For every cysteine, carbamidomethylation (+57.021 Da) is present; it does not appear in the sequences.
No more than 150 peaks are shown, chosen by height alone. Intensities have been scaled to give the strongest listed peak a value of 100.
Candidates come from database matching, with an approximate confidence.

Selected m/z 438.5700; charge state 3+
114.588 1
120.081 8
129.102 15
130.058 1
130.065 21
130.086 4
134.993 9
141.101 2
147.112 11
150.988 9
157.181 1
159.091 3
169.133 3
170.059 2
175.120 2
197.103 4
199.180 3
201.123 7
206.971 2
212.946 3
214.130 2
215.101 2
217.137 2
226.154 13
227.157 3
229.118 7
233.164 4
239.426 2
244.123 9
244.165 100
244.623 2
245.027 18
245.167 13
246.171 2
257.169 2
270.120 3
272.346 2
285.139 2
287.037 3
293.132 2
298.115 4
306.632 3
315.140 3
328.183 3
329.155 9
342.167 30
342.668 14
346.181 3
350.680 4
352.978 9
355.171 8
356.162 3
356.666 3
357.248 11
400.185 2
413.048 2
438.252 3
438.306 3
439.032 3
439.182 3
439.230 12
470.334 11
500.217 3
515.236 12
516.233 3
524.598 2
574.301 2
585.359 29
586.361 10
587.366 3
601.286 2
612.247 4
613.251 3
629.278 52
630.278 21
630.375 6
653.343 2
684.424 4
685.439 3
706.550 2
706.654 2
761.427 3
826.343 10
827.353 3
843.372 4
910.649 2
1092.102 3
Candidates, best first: {"GRDWNVDLIPK with an M+1 precursor": "90%"}
Modifications: none
Elemental formula: C59H93N17O17
Share of listed intensity explained: 61%
Annotation:
| m/z | ion |
|---|---|
| 129.102 | y1-H2O |
| 130.086 | y1-NH3 |
| 147.112 | y1 |
| 159.091 | imm(W) |
| 197.103 | b2-NH3 |
| 201.123 | internal-DL-CO |
| 214.130 | b2 |
| 215.101 | internal-VD |
| 226.154 | y2-H2O |
| 227.157 | y2-H2O M+1 |
| 229.118 | internal-DL |
| 244.165 | y2 |
| 245.167 | y2 M+1 |
| 246.171 | y2 M+2 |
| 306.632 | b5-NH3^2 |
| 315.140 | b5^2 |
| 328.183 | internal-VDL |
| 329.155 | b3 |
| 356.162 | b6-NH3^2 |
| 356.666 | b6-NH3^2 M+1 |
| 357.248 | y3 |
| 470.334 | y4 |
| 515.236 | b4 |
| 585.359 | y5 |
| 586.361 | y5 M+1 |
| 587.366 | y5 M+2 |
| 601.286 | a5 |
| 612.247 | b5-NH3 |
| 613.251 | b5-NH3 M+1 |
| 629.278 | b5 |
| 630.278 | b5 M+1 |
| 684.424 | y6 |
| 826.343 | b7-NH3 |
| 827.353 | b7-NH3 M+1 |
| 843.372 | b7 |

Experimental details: Material from Homo sapiens was analysed. Enzyme: trypsin. The method of fragmentation was HCD.